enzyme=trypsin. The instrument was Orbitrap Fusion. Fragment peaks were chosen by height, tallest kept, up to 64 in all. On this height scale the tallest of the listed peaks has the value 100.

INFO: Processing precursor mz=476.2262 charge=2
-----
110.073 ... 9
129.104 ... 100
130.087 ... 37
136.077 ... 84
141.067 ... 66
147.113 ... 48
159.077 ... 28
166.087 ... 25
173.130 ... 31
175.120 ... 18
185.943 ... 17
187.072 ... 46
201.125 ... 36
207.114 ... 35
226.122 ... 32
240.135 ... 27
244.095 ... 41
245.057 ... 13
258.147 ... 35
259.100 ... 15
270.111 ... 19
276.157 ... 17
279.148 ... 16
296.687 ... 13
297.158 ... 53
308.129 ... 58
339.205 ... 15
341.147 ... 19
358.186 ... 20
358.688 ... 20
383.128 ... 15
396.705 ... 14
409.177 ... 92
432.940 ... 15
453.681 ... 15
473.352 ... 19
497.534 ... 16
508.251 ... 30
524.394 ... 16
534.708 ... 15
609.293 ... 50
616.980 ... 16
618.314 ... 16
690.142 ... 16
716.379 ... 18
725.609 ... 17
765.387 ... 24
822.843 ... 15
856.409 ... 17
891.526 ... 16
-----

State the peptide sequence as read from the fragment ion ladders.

The 2+ precursor at m/z 476.2262 corresponds to a neutral mass of 950.438 Da.

y series, reading in from the C-terminus, initial value water plus a proton (19.018):
y1 147.113: +128.095 = K
y2 308.129: +161.016 = C(+58.01)
y3 409.177: +101.048 = T
y4 508.251: +99.074 = V
y5 609.293: +101.042 = T
y? 765.387: +156.094 = possibly R, or G + V (order not shown)
Beyond the last y ion, up to the whole peptide (MH+): 186.06 = possibly A + D, or E + G (order not shown)

The b ladder begins at 1.007 (a proton) and is read from the N-terminus:
b? 187.072: +186.065 = possibly W, or A + D, or E + G (order not shown)
b? 244.095: +57.023 = G

b 244.095 plus y 609.293 differs from the neutral mass plus two protons by 99.06 = V

That gives [186.065]GVTVTC(cm)K; these steps do not settle the rest.

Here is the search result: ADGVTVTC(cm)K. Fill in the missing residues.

AD accounts for the 186.065 gap (calc. 186.064).
Whole peptide: calculated 950.438 Da, measured 950.438.

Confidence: confident
Assigned peaks: 129.104 -> y1-H2O, 409.177 -> y3, 308.129 -> y2, 609.293 -> y5, 147.113 -> y1, 187.072 -> b2, 244.095 -> b3, 130.087 -> y1-NH3, 258.147 -> int(GVT), 508.251 -> y4, 159.077 -> a2, 240.135 -> int(GVT-H2O), 765.387 -> y7